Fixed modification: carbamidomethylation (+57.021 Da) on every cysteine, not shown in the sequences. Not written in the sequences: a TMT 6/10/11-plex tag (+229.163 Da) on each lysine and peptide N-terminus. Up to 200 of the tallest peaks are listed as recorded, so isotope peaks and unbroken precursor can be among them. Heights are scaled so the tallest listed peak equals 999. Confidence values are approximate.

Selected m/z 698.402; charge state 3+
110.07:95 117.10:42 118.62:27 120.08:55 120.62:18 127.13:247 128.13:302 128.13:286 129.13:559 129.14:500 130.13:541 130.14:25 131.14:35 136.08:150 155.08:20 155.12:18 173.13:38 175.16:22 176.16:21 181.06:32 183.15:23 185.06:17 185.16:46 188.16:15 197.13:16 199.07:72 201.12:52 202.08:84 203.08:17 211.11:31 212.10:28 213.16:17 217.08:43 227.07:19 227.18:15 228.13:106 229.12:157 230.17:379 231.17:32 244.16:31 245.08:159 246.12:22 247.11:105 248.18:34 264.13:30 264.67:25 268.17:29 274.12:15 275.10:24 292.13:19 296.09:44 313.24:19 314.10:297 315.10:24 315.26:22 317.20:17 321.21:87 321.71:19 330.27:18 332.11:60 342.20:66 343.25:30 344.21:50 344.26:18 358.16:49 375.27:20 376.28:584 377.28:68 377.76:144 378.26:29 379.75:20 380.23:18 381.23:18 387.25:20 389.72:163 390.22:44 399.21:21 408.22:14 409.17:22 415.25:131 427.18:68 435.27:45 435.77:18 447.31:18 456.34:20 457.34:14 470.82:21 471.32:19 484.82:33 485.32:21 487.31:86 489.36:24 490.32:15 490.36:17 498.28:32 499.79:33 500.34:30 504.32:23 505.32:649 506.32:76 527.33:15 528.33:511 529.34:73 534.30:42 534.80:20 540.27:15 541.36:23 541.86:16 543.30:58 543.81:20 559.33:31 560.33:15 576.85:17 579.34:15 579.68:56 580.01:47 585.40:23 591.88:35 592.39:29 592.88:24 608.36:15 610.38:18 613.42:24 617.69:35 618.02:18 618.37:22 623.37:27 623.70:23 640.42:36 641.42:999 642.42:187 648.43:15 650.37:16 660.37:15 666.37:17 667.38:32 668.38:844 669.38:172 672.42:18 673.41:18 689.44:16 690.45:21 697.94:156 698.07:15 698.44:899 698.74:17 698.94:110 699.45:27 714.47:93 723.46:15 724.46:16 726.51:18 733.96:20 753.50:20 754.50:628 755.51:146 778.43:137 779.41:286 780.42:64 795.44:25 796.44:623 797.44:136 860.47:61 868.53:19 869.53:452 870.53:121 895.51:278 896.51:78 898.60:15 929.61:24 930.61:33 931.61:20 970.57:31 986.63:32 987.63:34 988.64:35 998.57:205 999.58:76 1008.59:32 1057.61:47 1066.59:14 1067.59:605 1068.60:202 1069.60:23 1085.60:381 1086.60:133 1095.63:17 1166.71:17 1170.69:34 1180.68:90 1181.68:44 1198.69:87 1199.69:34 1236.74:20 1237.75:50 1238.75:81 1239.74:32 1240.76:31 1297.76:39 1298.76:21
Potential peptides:
1. NALLLDESLVQYEK	confident
Mods: only the fixed ones
Chemical formula: C89[13C]8H159N19[15N]2O29
Calculated monoisotopic mass: 2092.1822 Da
Matched intensity: 75%
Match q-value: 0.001
Measured neutral mass: 2092.184 Da
Residues the ladder does not order: none
Ion assignments: reporter ion = 127.13 | reporter ion = 128.13 | reporter ion = 128.13 | reporter ion = 129.13 | reporter ion = 129.14 | reporter ion = 130.13 | reporter ion = 130.14 | reporter ion = 131.14 | imm Y = 136.08 | int. SL-CO = 173.13 | int. LV-CO = 185.16 | int. ES-H2O = 199.07 | int. SL = 201.12 | int. LV = 213.16 | int. ES = 217.08 | int. DE-H2O = 227.07 | int. LL = 227.18 | int. VQ = 228.13 | int. LD = 229.12 | cleaved tag = 230.17 | cleaved tag+i = 231.17 | y2-H2O(2+) = 244.16 | int. DE = 245.08 | int. QY-CO = 264.13 | int. QY = 292.13 | int. DES-H2O = 314.10 | int. DES-H2O+i = 315.10 | int. DES = 332.11 | int. LLD = 342.20 | b1 = 344.21 | int. LDE = 358.16 | y1 = 376.28 | y1+i = 377.28 | a2 = 387.25 | y4-H2O(2+) = 389.72 | y4-H2O(2+)+i = 390.22 | b2 = 415.25 | y2-H2O = 487.31 | a3 = 500.34 | y2 = 505.32 | y2+i = 506.32 | b3 = 528.33 | b3+i = 529.34 | a4 = 613.42 | b4 = 641.42 | b4+i = 642.42 | y3-H2O = 650.37 | y3 = 668.38 | y3+i = 669.38 | a5 = 726.51 | b5 = 754.50 | b5+i = 755.51 | y4-H2O = 778.43 | y4-NH3 = 779.41 | y4-NH3+i = 780.42 | y4 = 796.44 | y4+i = 797.44 | b6 = 869.53 | b6+i = 870.53 | y5 = 895.51 | y5+i = 896.51 | a7 = 970.57 | b7 = 998.57 | b7+i = 999.58 | y6 = 1008.59 | a8 = 1057.61 | b8-H2O = 1067.59 | b8-H2O+i = 1068.60 | b8-H2O+2i = 1069.60 | b8 = 1085.60 | b8+i = 1086.60 | y7 = 1095.63 | a9 = 1170.69 | b9-H2O = 1180.68 | b9-H2O+i = 1181.68 | b9 = 1198.69 | b9+i = 1199.69 | b10 = 1297.76 | b10+i = 1298.76

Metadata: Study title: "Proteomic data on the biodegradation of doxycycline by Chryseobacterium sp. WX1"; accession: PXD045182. The sample was sourced from Chryseobacterium sp. P567. Digestion: trypsin. Note that the data were acquired on Orbitrap Exploris 480 with HCD fragmentation.